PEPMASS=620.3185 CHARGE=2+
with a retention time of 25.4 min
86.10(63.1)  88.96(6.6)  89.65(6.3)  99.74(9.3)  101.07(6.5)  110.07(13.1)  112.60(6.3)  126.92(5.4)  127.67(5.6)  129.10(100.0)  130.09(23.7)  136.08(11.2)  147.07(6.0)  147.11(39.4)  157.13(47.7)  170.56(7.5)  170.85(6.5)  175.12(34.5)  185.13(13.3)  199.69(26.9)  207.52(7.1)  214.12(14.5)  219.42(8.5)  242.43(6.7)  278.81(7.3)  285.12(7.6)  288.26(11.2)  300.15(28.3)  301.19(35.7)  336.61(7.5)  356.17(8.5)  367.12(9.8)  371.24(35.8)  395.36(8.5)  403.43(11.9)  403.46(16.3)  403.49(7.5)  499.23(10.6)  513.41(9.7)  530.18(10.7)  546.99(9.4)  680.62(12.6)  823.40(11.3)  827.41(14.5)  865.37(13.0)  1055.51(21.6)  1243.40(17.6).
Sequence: AIDLSQSSHPGK
Certainty: good
Modifications: none
Elemental formula: C52H86N16O19
Precursor mass error: -2.5 ppm
Intensity explained: 49%
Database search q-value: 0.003
Measured neutral mass: 1238.622 Da
Labelled peaks: y1-H2O 129.10, immonium L/I 86.10, a2 157.13, y1 147.11, y3 301.19, b3 300.15, y1-NH3 130.09, y10 1055.51, b2 185.13, immonium H 110.07, immonium Q 101.07

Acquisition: Taxonomy: Schistosoma mansoni. For digestion, trypsin was used. Spectra were acquired on Q Exactive HF.